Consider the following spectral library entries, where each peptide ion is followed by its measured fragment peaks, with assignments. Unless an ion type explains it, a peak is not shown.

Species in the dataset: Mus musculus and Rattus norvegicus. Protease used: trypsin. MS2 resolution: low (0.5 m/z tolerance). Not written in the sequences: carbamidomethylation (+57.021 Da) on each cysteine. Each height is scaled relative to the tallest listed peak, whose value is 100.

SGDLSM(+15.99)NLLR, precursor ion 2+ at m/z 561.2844
175.13;10 = y1
260.01;23 = b3
288.23;23 = y2
345.15;12 = a4
355.18;4 = b4-H2O
373.28;10 = b4
401.31;6 = y3
431.93;9 = y7^2
442.26;4 = b5-H2O
460.27;5 = b5
489.29;10 = y8^2
515.31;17 = y4
552.34;84 = precursor-H2O^2
589.24;6 = b6-H2O
607.28;3 = b6
662.37;27 = y5
721.34;3 = b7
731.38;4 = y6-H2O
749.37;100 = y6
816.30;8 = b8-H2O
817.32;15 = b8-NH3
834.37;11 = b8
862.52;19 = y7
929.39;10 = b9-H2O
947.33;20 = b9
977.45;3 = y8
Conf.: 0.99

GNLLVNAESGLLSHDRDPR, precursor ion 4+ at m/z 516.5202
172.12;6 = b2
272.13;65 = y2
285.17;10 = b3
398.29;6 = b4
497.34;2 = b5
498.23;5 = y8^2
556.08;100 = y15^3
593.73;94 = y16^3
598.10;39 = b17^3
631.48;63 = y17^3
691.40;3 = y12^2
727.21;2 = y13^2
784.15;2 = y14^2
Conf.: 0.99

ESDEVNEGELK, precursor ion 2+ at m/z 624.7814
260.08;15 = y2
314.08;6 = b3-H2O
389.21;3 = y3
443.14;23 = b4-H2O
446.24;22 = y4
516.68;8 = y9^2
542.11;39 = b5-H2O
543.10;4 = b5-H2O iso1
560.27;9 = b5 or y10^2
575.22;19 = y5
576.33;4 = y5 iso1
615.97;36 = precursor-H2O^2
656.18;4 = b6-H2O
672.29;9 = y6-NH3
689.28;100 = y6
690.41;11 = y6 iso1
785.25;27 = b7-H2O
788.40;41 = y7
789.24;5 = y7 iso1
917.41;8 = y8
971.24;16 = b9-H2O
989.33;4 = b9
1032.55;8 = y9
Conf.: 0.99

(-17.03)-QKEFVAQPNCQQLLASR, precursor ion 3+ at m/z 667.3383
333.28;2 = y3
446.40;5 = y4
559.35;4 = y5
560.44;1 = y5 iso1
594.03;100 = y10^2
615.30;9 = b5
616.31;2 = b5 iso1
657.32;4 = b11^2
658.10;29 = y11^2
686.33;11 = b6
693.60;21 = y12^2
721.28;3 = b12^2
778.21;14 = b13^2
814.46;38 = b7
815.48;10 = y7
834.48;7 = b14^2
Conf.: 0.99

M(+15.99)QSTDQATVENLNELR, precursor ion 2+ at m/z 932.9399
288.21;8 = y2
531.35;36 = y4
544.23;6 = y9^2
758.30;19 = y6
778.36;19 = b7
861.43;22 = b8-H2O
879.25;18 = b8
887.57;100 = y7
888.73;12 = y7 iso1
924.07;67 = precursor-H2O^2
960.41;26 = b9-H2O
986.55;65 = y8
1087.70;63 = y9
1107.70;6 = b10
1158.55;43 = y10
1269.58;6 = y11-NH3
1286.79;21 = y11
1287.99;6 = y11 iso1
1334.50;12 = b12
1401.95;9 = y12
1448.49;8 = b13
1485.87;6 = y13-NH3
1502.79;14 = y13
1572.92;6 = y14-NH3
1589.84;20 = y14
1690.63;22 = b15
Conf.: 0.99